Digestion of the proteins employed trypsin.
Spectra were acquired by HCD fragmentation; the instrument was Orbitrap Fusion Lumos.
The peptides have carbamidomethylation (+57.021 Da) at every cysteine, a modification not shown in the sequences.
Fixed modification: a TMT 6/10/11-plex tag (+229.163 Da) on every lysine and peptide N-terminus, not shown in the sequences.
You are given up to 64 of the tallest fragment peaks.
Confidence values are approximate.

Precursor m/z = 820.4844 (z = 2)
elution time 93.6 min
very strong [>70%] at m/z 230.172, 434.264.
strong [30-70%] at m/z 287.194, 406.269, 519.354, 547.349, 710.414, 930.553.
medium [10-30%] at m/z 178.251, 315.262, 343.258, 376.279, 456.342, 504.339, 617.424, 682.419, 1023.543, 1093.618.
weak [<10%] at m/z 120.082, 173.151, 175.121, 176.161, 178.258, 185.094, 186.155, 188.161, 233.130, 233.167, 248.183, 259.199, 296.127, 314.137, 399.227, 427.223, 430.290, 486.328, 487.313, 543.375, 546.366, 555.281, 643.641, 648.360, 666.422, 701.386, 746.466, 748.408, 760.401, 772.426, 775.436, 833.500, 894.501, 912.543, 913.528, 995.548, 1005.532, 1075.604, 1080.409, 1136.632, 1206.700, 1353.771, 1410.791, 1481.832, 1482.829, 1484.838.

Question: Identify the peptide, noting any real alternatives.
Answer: GFIYPSELQK [near certain, 99%]

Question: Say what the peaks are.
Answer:
  120.082 imm. F
  185.094 int(PS)
  230.172 cleaved tag
  259.199 a1
  287.194 b1
  296.127 int(PSE-H2O)
  314.137 int(PSE)
  376.279 y1
  406.269 a2
  427.223 int(PSEL)
  434.264 b2
  486.328 y2-H2O
  487.313 y2-NH3
  504.339 y2
  519.354 a3
  547.349 b3
  555.281 int(PSELQ)
  617.424 y3
  682.419 a4
  710.414 b4
  746.466 y4
  833.500 y5
  894.501 b6
  912.543 y6-H2O
  913.528 y6-NH3
  930.553 y6
  995.548 a7
  1005.532 b7-H2O
  1023.543 b7
  1075.604 y7-H2O
  1093.618 y7
  1136.632 b8
  1206.700 y8
  1353.771 y9

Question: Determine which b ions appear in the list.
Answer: b1, b2, b3, b4, b6, b7 and b8.

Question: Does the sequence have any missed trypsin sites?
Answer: No missed sites.